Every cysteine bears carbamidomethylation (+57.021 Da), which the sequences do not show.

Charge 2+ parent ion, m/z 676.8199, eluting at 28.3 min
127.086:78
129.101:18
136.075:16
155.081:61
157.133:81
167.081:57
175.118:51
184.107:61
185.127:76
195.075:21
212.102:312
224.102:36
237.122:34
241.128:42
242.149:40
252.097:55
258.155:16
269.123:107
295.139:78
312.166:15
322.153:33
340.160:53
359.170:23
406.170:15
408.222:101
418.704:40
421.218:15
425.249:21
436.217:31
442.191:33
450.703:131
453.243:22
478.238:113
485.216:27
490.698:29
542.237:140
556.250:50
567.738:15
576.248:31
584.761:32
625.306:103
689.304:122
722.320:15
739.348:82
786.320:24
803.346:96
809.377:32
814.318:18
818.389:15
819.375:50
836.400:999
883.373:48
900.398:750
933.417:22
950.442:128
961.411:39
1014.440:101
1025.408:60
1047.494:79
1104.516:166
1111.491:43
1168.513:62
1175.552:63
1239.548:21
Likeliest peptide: IAGPNPNFGYM[+15.9949]R, probability 0.99
Calculated mass: 1351.6343 Da
Precursor error: -6.7 ppm
Matched intensity: 76%
Backbone bonds with an ion: 11 of 11
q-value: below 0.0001
Protein: Protein tas (Fjoh_0830, A5FLP8)
Residues: 88-99
Species: Flavobacterium johnsoniae
Observed mass: 1351.625 Da
Explained peaks:
m/z 836.400: y(7)-CH4SO
m/z 900.398: y(7)
m/z 1104.516: y(10)-CH4SO
m/z 542.237: y(4)
m/z 450.703: y(7)++
m/z 950.442: y(8)-CH4SO
m/z 689.304: y(5)
m/z 478.238: y(4)-CH4SO
m/z 269.123: internal GPN
m/z 625.306: y(5)-CH4SO
m/z 1014.440: y(8)
m/z 803.346: y(6)
m/z 739.348: y(6)-CH4SO
m/z 157.133: a(2)
m/z 1047.494: y(9)-CH4SO
m/z 185.127: b(2)
m/z 1175.552: y(11)-CH4SO
m/z 1168.513: y(10)
m/z 340.160: internal AGPN
m/z 175.118: y(1)
m/z 556.250: y(9)++
m/z 883.373: y(7)-NH3
m/z 1111.491: y(9)
m/z 418.704: y(7)-CH4SO++
m/z 242.149: b(3)
m/z 322.153: y(2)
m/z 442.191: y(7)-NH3++
m/z 584.761: y(10)++
m/z 436.217: b(5)-NH3
m/z 576.248: y(10)-NH3++
m/z 485.216: y(3)
m/z 786.320: y(6)-NH3
m/z 359.170: internal PNF
m/z 453.243: b(5)
m/z 1239.548: y(11)
m/z 425.249: a(5)
m/z 258.155: y(2)-CH4SO
m/z 136.075: immonium Y
m/z 421.218: y(3)-CH4SO

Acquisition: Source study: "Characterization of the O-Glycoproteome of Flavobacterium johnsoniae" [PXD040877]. The analysed material came from Flavobacterium johnsoniae UW101. Recorded for this sample: strain: UW101; material: soluble fraction; extract: SDS-PAGE gel bands, trypsin digest. Digestion enzyme: trypsin. The instrument in this experiment was Orbitrap Fusion Lumos.